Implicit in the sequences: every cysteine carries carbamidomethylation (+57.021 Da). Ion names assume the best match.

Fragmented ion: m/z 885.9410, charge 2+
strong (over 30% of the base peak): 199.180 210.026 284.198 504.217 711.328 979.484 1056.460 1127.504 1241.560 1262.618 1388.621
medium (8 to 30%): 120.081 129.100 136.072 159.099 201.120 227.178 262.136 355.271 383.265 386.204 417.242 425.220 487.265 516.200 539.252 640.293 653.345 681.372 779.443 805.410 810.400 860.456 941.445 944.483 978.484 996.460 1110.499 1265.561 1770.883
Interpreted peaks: 120.081 (F immonium), 199.180 (a2), 227.178 (b2), 262.136 (y2), 284.198 (b3), 355.271 (a4), 383.265 (b4), 386.204 (internal-VATN), 539.252 (y4), 640.293 (y5), 711.328 (y6), 810.400 (y7), 941.445 (y8), 1056.460 (y9), 1110.499 (y10-NH3), 1127.504 (y10), 1241.560 (y11), 1388.621 (y12), 1770.883 (prec)
Best candidate: ILGVFNADMVATNYDK, probability 0.99
Modifications: none
Mass error: +0.9 ppm
Backbone bonds with an ion: 12 of 15
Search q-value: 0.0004
Neutral mass: 1769.867 Da
Order not shown by the fragments: N13-Y14, D15-K16

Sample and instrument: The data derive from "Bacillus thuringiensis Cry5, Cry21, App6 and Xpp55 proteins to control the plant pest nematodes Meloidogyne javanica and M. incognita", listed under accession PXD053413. The analysed material came from Bacillus thuringiensis. The proteins were cleaved with trypsin. Data were collected on TripleTOF 6600.